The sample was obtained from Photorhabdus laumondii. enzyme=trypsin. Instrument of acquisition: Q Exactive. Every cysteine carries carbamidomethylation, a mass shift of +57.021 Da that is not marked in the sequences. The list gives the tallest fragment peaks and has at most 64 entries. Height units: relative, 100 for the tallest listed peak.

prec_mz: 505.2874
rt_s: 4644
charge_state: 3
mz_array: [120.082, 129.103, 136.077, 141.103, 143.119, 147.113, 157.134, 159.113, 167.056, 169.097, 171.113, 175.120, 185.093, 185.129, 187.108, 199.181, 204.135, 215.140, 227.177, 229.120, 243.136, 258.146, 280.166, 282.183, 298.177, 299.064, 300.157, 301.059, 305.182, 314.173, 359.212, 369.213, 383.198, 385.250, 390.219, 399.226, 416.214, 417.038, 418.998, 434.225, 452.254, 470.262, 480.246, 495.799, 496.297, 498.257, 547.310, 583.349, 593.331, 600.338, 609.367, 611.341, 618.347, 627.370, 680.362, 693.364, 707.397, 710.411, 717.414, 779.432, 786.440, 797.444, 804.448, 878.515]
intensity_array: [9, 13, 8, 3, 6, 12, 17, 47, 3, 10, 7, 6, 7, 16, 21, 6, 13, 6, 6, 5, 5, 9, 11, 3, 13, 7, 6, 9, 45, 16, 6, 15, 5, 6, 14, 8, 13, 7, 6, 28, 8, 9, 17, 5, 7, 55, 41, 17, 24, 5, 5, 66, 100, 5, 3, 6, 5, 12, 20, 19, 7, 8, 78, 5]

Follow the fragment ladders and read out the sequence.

The neutral mass is 1512.840 Da for the 3+ precursor at m/z 505.2874.

y series read C-terminus first; origin at water plus a proton (19.018):
y1 147.113: +128.095 = K
y2 204.135: +57.022 = G
y3 305.182: +101.047 = T
y4 434.225: +129.043 = E
y5 547.310: +113.085 = L/I
y6 618.347: +71.037 = A
y7 717.414: +99.067 = V
y8 804.448: +87.034 = S
The whole peptide (MH+) lies 709.40 above the last y ion, matching residues not identified by this step

Reading from the N-terminal end, the b series starts at a proton (1.007):
b2 185.093: +184.086 = a gap that may be P + S (this step gives no order)
b3 298.177: +113.084 = L/I
b4 369.213: +71.036 = A
b5 498.257: +129.044 = E
b6 611.341: +113.084 = L/I
b7 710.411: +99.070 = V
b8 797.444: +87.033 = S

Sequence with mass gaps: (184.086 Da)LAELVSVALETGK. L is written for L/I.

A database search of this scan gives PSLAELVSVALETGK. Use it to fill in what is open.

184.086 Da is PS, whose residues add up to 184.085.
Calculated mass 1512.840 Da; observed 1512.840 Da.

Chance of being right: 99%
Peak assignments:
129.103 → y1-H2O
143.119 → VA-CO internal
147.113 → y1
157.134 → LA-CO internal
171.113 → VA internal
185.093 → b2
185.129 → LA internal
187.108 → y2-NH3
204.135 → y2
215.140 → EL-CO internal
243.136 → EL internal
258.146 → SVA internal
280.166 → b3-H2O
298.177 → b3
305.182 → y3
314.173 → LAE internal
359.212 → y7(2+)
369.213 → b4
416.214 → y4-H2O
434.225 → y4
470.262 → a5
480.246 → b5-H2O
498.257 → b5
547.310 → y5
583.349 → a6
593.331 → b6-H2O
600.338 → y6-H2O
611.341 → b6
618.347 → y6
710.411 → b7
717.414 → y7
779.432 → b8-H2O
786.440 → y8-H2O
797.444 → b8
804.448 → y8